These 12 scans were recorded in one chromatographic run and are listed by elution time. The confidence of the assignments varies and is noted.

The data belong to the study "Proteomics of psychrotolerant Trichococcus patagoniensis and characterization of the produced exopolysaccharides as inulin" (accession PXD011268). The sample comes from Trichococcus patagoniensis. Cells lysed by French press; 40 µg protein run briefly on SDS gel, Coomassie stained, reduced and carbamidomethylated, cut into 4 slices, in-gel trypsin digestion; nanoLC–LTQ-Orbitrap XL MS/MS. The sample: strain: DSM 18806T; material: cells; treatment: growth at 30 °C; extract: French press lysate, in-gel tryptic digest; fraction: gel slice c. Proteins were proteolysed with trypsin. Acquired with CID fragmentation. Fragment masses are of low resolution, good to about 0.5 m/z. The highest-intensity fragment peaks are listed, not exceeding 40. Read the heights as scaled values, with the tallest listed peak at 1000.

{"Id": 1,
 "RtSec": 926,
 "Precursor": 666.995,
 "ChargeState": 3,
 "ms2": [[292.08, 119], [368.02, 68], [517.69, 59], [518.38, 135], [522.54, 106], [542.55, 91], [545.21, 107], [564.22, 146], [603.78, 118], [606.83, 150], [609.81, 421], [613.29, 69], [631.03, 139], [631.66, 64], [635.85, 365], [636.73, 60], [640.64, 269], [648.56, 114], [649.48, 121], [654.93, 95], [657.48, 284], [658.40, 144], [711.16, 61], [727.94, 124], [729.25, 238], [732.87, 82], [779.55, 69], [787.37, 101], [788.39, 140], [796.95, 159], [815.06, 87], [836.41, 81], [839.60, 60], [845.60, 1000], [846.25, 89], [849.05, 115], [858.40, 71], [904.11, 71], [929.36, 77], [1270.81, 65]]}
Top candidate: GDHPQGHPEEKELIEGAR
Confidence: 99%
Share of listed intensity explained: 63% | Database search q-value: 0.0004 | Measured neutral mass: 1997.963 Da | Residues whose order the peaks leave open: G1-D2, G6-H7, P8-E9, E12-L13, I14-E15, G16-R18
Identified fragments: 845.60 (y15 2+); 609.81 (y16 3+); 635.85 (y11 2+); 729.25 (b7); 796.95 (y14 2+); 606.83 (b11 2+); 564.22 (y15 3+ or a6); 788.39 (y14-NH3 2+ or y14-H2O 2+); 727.94 (b13 2+); 292.08 (b3-H2O); 849.05 (b15 2+); 545.21 (y5); 522.54 (y9 2+); 787.37 (y7); 542.55 (b10 2+); 732.87 (y13 2+); 836.41 (y15-H2O 2+); 904.11 (b17-H2O 2+); 1270.81 (y11); 711.16 (b7-H2O)

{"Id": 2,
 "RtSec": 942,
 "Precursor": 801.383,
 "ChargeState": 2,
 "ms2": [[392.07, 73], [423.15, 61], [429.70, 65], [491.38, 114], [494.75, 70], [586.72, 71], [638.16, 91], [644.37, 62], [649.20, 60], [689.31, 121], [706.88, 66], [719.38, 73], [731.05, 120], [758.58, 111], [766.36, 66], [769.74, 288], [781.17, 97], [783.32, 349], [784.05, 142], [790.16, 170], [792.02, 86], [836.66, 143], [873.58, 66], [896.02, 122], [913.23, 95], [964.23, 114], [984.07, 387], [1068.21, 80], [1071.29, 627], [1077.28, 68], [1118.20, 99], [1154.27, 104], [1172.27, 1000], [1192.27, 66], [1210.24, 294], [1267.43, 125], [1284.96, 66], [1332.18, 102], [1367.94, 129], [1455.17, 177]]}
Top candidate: TSQITSAM(ox)QM(ox)VSASK
Confidence: 99%
Share of listed intensity explained: 55% | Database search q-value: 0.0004 | Measured neutral mass: 1600.751 Da | Residues whose order the peaks leave open: T1-I4, S12-K15
Identified fragments: 1172.27 (y11); 1071.29 (y10); 984.07 (y9); 1210.24 (b11); 1267.43 (y12-H2O); 689.31 (b7); 964.23 (b9); 491.38 (y5); 1154.27 (y11-H2O); 913.23 (y8); 638.16 (y6); 792.02 (p-H2O 2+); 392.07 (y4); 586.72 (y11 2+); 1192.27 (b11-H2O); 766.36 (y7)

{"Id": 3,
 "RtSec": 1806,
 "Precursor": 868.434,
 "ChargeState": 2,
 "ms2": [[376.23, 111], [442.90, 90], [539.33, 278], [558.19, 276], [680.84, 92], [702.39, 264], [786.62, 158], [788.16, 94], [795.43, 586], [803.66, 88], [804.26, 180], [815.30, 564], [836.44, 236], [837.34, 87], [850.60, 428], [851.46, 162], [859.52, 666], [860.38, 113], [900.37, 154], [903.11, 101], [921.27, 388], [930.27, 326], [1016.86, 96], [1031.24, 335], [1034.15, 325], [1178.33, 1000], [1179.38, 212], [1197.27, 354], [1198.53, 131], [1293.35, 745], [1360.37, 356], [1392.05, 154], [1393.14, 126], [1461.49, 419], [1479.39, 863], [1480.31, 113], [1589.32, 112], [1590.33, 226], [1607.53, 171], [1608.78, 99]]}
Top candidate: KQSVDFTDIYYTQK
Confidence: 99%
Share of listed intensity explained: 77% | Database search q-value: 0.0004 | Measured neutral mass: 1734.853 Da | Residues whose order the peaks leave open: S3-V4, Q13-K14
Identified fragments: 1178.33 (y9); 1479.39 (y12); 1293.35 (y10); 859.52 (p-H2O 2+); 795.43 (b13 2+ or y13-H2O 2+); 815.30 (y6); 1461.49 (b12); 921.27 (b8); 1360.37 (b11); 1197.27 (b10); 1031.24 (y8); 930.27 (y7); 1034.15 (b9); 539.33 (y4); 558.19 (b5); 702.39 (y5); 804.26 (y13 2+); 1607.53 (y13); 1480.31 (y12 isotope); 376.23 (y3); 903.11 (b8-H2O); 788.16 (b7-H2O); 680.84 (b11 2+); 442.90 (b4)

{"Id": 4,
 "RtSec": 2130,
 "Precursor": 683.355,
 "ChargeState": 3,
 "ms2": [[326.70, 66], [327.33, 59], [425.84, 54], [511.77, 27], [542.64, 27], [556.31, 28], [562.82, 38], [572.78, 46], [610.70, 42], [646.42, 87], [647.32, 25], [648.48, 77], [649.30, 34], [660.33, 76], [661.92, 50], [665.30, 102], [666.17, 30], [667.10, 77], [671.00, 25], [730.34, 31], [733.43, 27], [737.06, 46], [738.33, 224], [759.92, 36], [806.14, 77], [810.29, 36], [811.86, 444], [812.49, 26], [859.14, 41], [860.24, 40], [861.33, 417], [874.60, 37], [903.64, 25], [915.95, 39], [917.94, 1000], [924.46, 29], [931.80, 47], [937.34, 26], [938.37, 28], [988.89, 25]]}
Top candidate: NVLVFGVDESDEAVGVSRR
Confidence: 90%
Share of listed intensity explained: 60% | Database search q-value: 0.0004 | Measured neutral mass: 2047.043 Da | Residues whose order the peaks leave open: N1-V2, F5-V7, D8-R19
Identified fragments: 917.94 (y17 2+); 811.86 (y15 2+); 861.33 (y16 2+); 738.33 (y14 2+ or b14 2+); 660.33 (y12 2+); 327.33 (b3)

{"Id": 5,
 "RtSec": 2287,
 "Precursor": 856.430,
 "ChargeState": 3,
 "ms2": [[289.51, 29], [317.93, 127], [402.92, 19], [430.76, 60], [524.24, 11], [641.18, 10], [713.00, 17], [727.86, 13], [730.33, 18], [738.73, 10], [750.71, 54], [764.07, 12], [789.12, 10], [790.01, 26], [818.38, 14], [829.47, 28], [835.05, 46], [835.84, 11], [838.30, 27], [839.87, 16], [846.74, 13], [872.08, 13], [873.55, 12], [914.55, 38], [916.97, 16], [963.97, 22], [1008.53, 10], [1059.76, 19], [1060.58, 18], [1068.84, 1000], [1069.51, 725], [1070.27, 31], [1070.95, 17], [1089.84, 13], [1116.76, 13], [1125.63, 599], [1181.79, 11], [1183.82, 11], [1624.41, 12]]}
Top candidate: M(ox)GIIPIVNENDAVSVEELDHQTK
Confidence: 60%
Other contenders: anything else [40%]
Measured neutral mass: 2566.268 Da
Identified fragments: 1068.84 (y19 2+); 1125.63 (y20 2+); 317.93 (b3); 750.71 (y20 3+); 914.55 (y16 2+); 963.97 (y17 2+)

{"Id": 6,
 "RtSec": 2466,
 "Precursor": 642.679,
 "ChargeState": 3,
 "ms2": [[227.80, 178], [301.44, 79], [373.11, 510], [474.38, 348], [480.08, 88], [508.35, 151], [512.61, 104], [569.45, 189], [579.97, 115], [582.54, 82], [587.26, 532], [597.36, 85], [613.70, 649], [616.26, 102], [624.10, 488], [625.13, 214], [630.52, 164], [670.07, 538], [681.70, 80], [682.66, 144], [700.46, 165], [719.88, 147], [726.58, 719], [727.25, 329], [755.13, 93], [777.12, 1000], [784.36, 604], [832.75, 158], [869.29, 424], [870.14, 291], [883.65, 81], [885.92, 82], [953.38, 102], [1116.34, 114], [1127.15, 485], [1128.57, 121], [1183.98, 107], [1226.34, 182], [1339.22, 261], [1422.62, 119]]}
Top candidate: VAGIEDQELGDVLLTPTR
Confidence: 90%
Share of listed intensity explained: 63% | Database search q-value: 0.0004 | Measured neutral mass: 1925.015 Da | Residues whose order the peaks leave open: V1-G3, I4-D11, P16-R18
Identified fragments: 777.12 (b15 2+); 726.58 (b14 2+); 613.70 (b12 2+); 784.36 (y14-H2O 2+); 670.07 (b13 2+); 587.26 (y5); 373.11 (y3); 1127.15 (b11); 869.29 (y16-H2O 2+); 474.38 (y4); 1226.34 (b12); 227.80 (b3); 700.46 (y6); 719.88 (y13-H2O 2+); 953.38 (y9-H2O)

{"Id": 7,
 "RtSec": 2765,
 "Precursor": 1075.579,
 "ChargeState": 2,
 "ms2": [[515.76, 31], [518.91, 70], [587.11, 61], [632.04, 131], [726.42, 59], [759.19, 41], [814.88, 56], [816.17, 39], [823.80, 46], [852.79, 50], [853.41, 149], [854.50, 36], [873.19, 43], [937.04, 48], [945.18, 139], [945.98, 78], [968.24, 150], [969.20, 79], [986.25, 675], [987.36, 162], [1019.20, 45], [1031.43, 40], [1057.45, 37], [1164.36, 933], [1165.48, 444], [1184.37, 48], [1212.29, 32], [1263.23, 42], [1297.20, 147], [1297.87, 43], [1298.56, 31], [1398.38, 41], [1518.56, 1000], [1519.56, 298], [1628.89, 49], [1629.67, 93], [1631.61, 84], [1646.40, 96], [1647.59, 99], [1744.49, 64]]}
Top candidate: IFSGVQPSGIPTIGNYIGAMK
Confidence: 99%
Share of listed intensity explained: 84% | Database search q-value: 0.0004 | Measured neutral mass: 2149.143 Da | Residues whose order the peaks leave open: I1-F2, S3-V5, P7-S8, P11-T12, G14-Y16, G18-K21
Identified fragments: 1518.56 (y15); 1164.36 (y11); 986.25 (b10); 1165.48 (y11 isotope); 1519.56 (y15 isotope); 987.36 (b10 isotope); 968.24 (b10-H2O); 853.41 (y8); 945.18 (y19 2+); 632.04 (b6); 1647.59 (y16 isotope); 1646.40 (y16); 1629.67 (y16-NH3); 1631.61 (b16); 518.91 (y5); 1744.49 (b17); 814.88 (y16-H2O 2+); 1184.37 (b12); 823.80 (y16 2+); 873.19 (b9); 816.17 (b8); 854.50 (y8 isotope)

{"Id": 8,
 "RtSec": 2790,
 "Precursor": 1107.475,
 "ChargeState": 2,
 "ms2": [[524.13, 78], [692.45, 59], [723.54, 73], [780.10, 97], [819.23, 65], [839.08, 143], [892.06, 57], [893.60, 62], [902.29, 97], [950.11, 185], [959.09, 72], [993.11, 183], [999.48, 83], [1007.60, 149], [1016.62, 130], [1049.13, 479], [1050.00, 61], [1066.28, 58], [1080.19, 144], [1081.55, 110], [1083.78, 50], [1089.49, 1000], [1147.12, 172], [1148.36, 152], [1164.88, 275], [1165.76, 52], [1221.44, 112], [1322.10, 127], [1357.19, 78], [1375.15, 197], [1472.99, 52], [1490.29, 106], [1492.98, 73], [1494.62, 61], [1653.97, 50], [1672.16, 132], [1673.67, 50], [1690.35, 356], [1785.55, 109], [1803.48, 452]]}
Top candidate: M(ox)GGSGNGGSGNTGDPLDSILNDY
Confidence: 90%
Share of listed intensity explained: 42% | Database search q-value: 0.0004 | Measured neutral mass: 2212.935 Da | Residues whose order the peaks leave open: M1-N11, G13-D14, P15-L16, S18-I19, N21-Y23
Identified fragments: 1049.13 (y9); 1803.48 (b20); 1690.35 (b19); 1375.15 (b16); 993.11 (b12); 1147.12 (b14-H2O); 839.08 (y7); 1221.44 (y11); 1785.55 (b20-H2O); 1490.29 (b17); 524.13 (y4); 1357.19 (b16-H2O); 892.06 (b11)

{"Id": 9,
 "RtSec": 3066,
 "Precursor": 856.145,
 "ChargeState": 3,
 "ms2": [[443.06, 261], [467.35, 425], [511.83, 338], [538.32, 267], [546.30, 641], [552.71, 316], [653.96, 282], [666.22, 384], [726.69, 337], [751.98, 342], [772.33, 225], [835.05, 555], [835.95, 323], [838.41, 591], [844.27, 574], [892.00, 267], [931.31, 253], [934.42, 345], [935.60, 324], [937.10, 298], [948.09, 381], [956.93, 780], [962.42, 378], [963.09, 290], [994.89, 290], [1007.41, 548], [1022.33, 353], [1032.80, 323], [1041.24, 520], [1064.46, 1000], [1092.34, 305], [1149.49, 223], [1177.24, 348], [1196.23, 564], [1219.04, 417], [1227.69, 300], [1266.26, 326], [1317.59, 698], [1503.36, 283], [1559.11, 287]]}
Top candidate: VAIVGITPIVTPGVGVTDLSMEELR
Confidence: 90%
Share of listed intensity explained: 27% | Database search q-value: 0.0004 | Measured neutral mass: 2565.413 Da | Residues whose order the peaks leave open: V1-V4, G5-I6, P8-T11, P12-V14, G15-M21, E22-R25
Identified fragments: 1064.46 (b11 or y20 2+); 956.93 (y18 2+); 1317.59 (b14); 546.30 (y4); 1007.41 (y19 2+); 751.98 (y14 2+); 1092.34 (y21 2+)

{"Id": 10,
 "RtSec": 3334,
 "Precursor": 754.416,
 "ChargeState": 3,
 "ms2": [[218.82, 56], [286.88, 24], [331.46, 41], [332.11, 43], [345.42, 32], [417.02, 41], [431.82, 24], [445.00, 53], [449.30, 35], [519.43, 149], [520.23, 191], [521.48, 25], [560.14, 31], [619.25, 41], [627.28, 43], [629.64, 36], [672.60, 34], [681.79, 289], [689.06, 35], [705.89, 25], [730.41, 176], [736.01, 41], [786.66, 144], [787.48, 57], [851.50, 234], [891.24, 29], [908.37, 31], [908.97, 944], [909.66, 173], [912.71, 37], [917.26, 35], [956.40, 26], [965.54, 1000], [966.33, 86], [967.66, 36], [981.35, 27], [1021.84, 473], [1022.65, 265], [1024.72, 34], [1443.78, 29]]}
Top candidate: FAILDEIDSGLDIDALKVVSK
Confidence: 90%
Share of listed intensity explained: 72% | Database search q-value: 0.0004 | Measured neutral mass: 2260.226 Da | Residues whose order the peaks leave open: F1-A2, D5-E6, S9-K21
Identified fragments: 965.54 (y18 2+); 908.97 (y17 2+); 1021.84 (y19 2+); 681.79 (y19 3+); 851.50 (y16 2+ or b16 2+); 730.41 (y14 2+); 519.43 (y15-NH3 3+ or y15-H2O 3+); 786.66 (y15 2+); 218.82 (b2); 445.00 (b4); 332.11 (b3); 417.02 (a4); 917.26 (b8); 689.06 (b6); 672.60 (y13 2+)

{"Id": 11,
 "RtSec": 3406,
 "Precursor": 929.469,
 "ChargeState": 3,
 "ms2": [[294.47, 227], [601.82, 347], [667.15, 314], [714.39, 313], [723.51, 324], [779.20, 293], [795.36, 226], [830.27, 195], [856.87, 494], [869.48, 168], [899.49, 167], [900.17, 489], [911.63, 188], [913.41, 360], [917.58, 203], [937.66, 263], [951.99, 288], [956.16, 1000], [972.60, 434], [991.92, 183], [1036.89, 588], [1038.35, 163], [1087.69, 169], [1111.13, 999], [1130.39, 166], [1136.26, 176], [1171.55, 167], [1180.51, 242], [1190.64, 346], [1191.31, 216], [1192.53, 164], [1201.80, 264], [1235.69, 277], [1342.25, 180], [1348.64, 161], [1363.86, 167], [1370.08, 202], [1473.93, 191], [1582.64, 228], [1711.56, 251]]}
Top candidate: M(ox)RTSDFDFYLPEELIAQTPLLDR
Confidence: 90%
Share of listed intensity explained: 17% | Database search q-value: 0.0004 | Measured neutral mass: 2785.385 Da | Residues whose order the peaks leave open: M1-D7, F8-I15, A16-Q17, L20-R23
Identified fragments: 1036.89 (b17 2+); 913.41 (y8); 714.39 (y6); 937.66 (b15 2+); 1136.26 (b19 2+); 1087.69 (b18 2+); 869.48 (b7)

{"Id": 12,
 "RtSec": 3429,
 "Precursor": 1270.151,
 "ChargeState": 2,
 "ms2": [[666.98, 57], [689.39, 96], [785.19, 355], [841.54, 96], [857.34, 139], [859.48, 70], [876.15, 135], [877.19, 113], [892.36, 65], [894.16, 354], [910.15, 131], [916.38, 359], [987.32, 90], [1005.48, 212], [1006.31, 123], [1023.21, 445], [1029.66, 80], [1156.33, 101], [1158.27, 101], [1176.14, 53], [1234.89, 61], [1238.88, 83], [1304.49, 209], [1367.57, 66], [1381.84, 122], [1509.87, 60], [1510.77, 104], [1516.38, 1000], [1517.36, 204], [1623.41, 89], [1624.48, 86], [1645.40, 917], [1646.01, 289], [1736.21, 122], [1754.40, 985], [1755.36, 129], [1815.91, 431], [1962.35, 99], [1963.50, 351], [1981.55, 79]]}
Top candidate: INTTFFGIEPDQFLMPEIIEGK
Confidence: 90%
Share of listed intensity explained: 71% | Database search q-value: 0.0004 | Measured neutral mass: 2538.287 Da | Residues whose order the peaks leave open: I1-N2, T3-F6, G7-I8, P10-D11, F13-L14, P16-K22
Identified fragments: 1516.38 (y13); 1754.40 (b15); 1645.40 (y14); 1023.21 (b9); 1815.91 (y16); 916.38 (y8); 785.19 (y7); 894.16 (b8); 1005.48 (b9-H2O); 1304.49 (y11); 1517.36 (y13 isotope); 876.15 (b8-H2O); 1755.36 (b15 isotope); 1158.27 (y10-H2O); 1156.33 (y20 2+); 1623.41 (b14); 1624.48 (b14 isotope); 1176.14 (y10)